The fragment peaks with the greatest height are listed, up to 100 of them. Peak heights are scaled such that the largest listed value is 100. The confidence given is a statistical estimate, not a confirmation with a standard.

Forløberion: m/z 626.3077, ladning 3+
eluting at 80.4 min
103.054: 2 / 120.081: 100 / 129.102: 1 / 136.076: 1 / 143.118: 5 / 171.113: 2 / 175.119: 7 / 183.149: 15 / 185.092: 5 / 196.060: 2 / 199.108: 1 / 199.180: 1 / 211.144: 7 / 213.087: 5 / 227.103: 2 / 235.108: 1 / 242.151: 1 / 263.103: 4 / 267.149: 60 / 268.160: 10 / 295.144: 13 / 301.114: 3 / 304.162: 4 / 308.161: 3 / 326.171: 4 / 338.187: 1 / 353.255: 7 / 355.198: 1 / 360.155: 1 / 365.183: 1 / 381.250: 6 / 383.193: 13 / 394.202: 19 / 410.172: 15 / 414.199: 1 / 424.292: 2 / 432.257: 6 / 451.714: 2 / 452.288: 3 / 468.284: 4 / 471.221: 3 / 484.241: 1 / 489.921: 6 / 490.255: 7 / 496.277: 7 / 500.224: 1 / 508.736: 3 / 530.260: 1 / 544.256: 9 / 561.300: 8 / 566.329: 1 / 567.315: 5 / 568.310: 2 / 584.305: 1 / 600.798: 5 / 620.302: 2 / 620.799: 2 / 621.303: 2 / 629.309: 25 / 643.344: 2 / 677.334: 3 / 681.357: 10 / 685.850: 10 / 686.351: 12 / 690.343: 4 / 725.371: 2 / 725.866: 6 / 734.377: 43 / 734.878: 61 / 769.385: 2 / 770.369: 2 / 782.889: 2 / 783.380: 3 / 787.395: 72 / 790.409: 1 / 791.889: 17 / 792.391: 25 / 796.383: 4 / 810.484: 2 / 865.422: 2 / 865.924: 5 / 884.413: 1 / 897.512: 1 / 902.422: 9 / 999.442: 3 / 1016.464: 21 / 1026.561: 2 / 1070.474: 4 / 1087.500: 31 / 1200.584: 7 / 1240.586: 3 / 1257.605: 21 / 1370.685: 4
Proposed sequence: FFDPLGLANDPEEKER
Assignment confidence: very high
Calculated mass: 1875.9003 Da
Precursor mass error: +0.5 ppm
Matched intensity: 90%
Backbone bonds with an ion: 15 of 15
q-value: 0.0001
Protein match: Chlorophyll a-b binding protein, chloroplastic (KIW84_053733, A0A9D5AGK9)
Residues: 223-238
Species: Pisum sativum
Assignments:
immonium F: 120.081
internal LG-CO: 143.118
internal LG: 171.113
y1: 175.119
internal PL-CO: 183.149
internal DP-CO: 185.092
internal PE-CO: 199.108
internal PL: 211.144
internal DP: 213.087
internal PE: 227.103
internal FD-CO: 235.108
internal GLA: 242.151
internal FD: 263.103
a2: 267.149
b2: 295.144
internal AND: 301.114
y2: 304.162
internal DPL: 326.171
internal FDP: 360.155
internal PLGL: 381.250
internal DPLG: 383.193
y6^2: 394.202
b3: 410.172
internal LAND: 414.199
y3: 432.257
y7^2: 451.714
internal PLGLA: 452.288
internal PEEK: 484.241
y13^3: 489.921
y13^3 M+1: 490.255
y8-NH3^2: 500.224
y8^2: 508.736
y9^2: 544.256
y4: 561.300
internal PLGLAN: 566.329
y10^2: 600.798
y11-NH3^2: 620.799
y11-NH3^2 M+1: 621.303
y11^2: 629.309
b6: 677.334
y12^2: 685.850
y12^2 M+1: 686.351
y5: 690.343
y13-H2O^2: 725.371
y13-NH3^2: 725.866
y13^2: 734.377
y13^2 M+1: 734.878
y6-H2O: 769.385
y6-NH3: 770.369
y14-H2O^2: 782.889
y14-NH3^2: 783.380
y6: 787.395
b7: 790.409
y14^2: 791.889
y14^2 M+1: 792.391
y15^2: 865.422
y7-H2O: 884.413
y7: 902.422
y8-NH3: 999.442
y8: 1016.464
y9-NH3: 1070.474
y9: 1087.500
y10: 1200.584
y11-NH3: 1240.586
y11: 1257.605
y12: 1370.685

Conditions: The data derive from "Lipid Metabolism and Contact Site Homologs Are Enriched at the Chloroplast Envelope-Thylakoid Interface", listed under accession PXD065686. The sample is from Lathyrus oleraceus. Sample details: material: chloroplast membrane fraction; extract: sucrose gradient membrane fraction, in-gel tryptic digest. enzyme=trypsin. Instrument used: Orbitrap Eclipse.